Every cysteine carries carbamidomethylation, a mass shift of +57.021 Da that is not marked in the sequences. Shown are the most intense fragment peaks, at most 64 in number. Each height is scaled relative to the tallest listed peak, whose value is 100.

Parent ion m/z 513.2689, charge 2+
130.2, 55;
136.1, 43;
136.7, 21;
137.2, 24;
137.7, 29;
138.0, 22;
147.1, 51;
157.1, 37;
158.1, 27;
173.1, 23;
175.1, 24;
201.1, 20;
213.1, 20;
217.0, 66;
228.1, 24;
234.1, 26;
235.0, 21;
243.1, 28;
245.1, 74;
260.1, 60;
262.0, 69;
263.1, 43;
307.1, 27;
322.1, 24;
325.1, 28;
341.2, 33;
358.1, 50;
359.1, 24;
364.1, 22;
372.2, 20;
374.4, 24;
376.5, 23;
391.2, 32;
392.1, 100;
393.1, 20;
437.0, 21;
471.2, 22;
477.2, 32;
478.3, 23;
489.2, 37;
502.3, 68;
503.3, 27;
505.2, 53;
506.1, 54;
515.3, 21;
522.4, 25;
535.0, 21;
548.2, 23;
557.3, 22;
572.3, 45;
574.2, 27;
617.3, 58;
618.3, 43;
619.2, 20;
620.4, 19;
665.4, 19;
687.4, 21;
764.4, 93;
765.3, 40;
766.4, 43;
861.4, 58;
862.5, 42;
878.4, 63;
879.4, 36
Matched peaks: y1 = 147.1, y2 = 260.1, y4 = 502.3, y5 = 617.3, y6 = 764.4, y7 = 878.4, b2 = 262.0, b6 = 766.4, y2-NH3 = 243.1, b3-NH3 = 392.1, b4-H2O = 506.1, a2 = 234.1, b3-NH3 13C = 393.1, y4 13C = 503.3, y6 13C = 765.3
Top hit: FNFDEIIK
ID confidence: 99%
Modifications: none
Chemical formula: C49H72N10O14
Monoisotopic mass: 1024.5229 Da
Precursor error: +0.3 ppm
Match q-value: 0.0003
Source protein: Glycoside hydrolase family 42 N-terminal domain-containing protein (Tery_4433, Q10WF4)
Residues: 480-487

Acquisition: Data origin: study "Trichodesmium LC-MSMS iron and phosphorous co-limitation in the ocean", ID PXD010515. Sample source (organism): Trichodesmium erythraeum IMS101. The sample: strain: IMS101. Digestion was done with trypsin. The mass spectrometer was Orbitrap Fusion. Fragment m/z values are accurate only to about 0.5.